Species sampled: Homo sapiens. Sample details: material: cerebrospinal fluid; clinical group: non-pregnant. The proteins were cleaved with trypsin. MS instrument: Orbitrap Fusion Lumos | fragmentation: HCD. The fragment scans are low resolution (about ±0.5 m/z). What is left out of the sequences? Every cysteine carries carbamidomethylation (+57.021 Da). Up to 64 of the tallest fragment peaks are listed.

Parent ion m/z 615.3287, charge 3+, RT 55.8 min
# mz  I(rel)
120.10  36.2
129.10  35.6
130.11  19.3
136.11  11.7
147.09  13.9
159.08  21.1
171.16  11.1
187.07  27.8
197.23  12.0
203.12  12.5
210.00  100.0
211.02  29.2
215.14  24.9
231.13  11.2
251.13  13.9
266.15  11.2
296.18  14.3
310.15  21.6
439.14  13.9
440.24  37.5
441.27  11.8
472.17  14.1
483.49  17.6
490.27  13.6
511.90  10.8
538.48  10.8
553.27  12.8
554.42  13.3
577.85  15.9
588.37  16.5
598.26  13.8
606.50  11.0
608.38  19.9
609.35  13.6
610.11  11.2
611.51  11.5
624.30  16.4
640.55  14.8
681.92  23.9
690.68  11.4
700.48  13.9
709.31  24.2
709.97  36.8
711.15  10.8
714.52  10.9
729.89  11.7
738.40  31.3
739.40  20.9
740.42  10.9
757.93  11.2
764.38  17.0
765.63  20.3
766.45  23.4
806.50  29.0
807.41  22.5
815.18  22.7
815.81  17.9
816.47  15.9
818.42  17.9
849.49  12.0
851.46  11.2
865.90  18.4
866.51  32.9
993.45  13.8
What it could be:
- LTVLHQDWLNGKEYK 99%
Molecular formula: C85H130N22O24; Calculated monoisotopic mass: 1842.9628 Da; Backbone bonds with an ion: 9 of 14; Measured neutral mass: 1842.964 Da; Stretches of unproven order: V3-L4, H5-W8, G11-K12
Matched peaks: 129.10: y1-H2O | 738.40: y6 | 187.07: a2 | 215.14: b2 | 709.31: y11++ | 310.15: y2 | 159.08: imm W | 865.90: y14++ | 815.81: y13++ | 624.30: y5 | 296.18: b3-H2O | 439.14: y3 | 147.09: y1 | 993.45: b8 | 849.49: b14++ | 136.11: imm Y | 851.46: y7